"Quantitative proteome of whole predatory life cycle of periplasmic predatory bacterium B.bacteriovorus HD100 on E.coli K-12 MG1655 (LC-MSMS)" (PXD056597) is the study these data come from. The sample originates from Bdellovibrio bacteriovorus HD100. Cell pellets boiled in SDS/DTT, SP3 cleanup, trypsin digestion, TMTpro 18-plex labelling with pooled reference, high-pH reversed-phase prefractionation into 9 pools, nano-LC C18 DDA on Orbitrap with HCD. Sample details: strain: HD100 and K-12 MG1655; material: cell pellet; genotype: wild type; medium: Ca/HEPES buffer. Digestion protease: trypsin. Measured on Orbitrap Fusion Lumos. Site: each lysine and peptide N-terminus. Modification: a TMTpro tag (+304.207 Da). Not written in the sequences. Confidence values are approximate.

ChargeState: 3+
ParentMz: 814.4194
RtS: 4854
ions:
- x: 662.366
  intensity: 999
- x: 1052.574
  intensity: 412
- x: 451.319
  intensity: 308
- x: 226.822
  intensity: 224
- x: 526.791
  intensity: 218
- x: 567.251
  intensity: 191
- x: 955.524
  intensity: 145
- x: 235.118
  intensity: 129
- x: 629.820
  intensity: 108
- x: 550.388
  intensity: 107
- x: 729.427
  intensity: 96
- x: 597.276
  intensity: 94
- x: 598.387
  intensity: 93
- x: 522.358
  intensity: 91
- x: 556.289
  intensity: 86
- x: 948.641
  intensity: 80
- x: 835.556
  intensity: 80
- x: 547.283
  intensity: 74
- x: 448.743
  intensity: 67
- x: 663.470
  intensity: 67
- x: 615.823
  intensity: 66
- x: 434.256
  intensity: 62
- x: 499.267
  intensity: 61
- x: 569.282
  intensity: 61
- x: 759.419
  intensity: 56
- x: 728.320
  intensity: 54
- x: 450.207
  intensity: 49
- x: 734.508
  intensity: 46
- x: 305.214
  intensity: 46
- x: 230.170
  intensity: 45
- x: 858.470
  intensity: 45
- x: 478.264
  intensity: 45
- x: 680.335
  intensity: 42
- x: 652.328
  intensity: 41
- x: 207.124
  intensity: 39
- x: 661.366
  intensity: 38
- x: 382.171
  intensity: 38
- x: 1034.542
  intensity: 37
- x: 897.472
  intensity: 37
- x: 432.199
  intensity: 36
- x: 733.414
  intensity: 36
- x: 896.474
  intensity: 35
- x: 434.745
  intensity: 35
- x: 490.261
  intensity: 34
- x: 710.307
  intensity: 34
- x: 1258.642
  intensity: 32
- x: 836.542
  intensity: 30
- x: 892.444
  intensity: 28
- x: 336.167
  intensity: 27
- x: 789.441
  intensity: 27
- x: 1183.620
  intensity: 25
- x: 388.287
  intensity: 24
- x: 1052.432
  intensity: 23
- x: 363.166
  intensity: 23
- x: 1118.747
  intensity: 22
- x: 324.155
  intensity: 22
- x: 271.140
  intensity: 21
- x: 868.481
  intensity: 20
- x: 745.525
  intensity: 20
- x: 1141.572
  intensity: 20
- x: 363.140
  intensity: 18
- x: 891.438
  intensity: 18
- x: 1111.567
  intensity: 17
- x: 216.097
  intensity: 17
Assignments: 451.319 y1+, 598.387 y2+, 729.427 y3+, 858.470 y4+, 955.524 y5+, 478.264 y5++, 1052.574 y6+, 526.791 y6++, 1183.620 y7+, 434.256 b1+, 662.366 b3+, 759.419 b4+, 896.474 b5+, 448.743 b5++, 499.267 b6++, 1111.567 b7+, 556.289 b7++, 1258.642 b8+, 629.820 b8++, 490.261 b6-H2O++, 547.283 b7-H2O++, 868.481 a5+, 207.124 internal PH-CO, 216.097 internal TN, 235.118 internal PH, 324.155 internal PPE, 336.167 internal PHT, 363.166 internal TNF, 450.207 internal PHTN, 597.276 internal PHTNF, 728.320 internal PHTNFM, 305.214 whole tag, 897.472 b5+ M+1
Peptide: ELDPHTNFMPPEMFK
Certainty: 99%
Close rivals: n/a
Chemical formula: C99[13C]14H171N21[15N]4O30S2 | Explained intensity: 68% | Bond coverage: 13 of 14 | Source protein: Carboxyl-terminal protease (ctpA, Q6MRC0) | Position in protein: 76-90 | Residues whose order the peaks leave open: L2-D3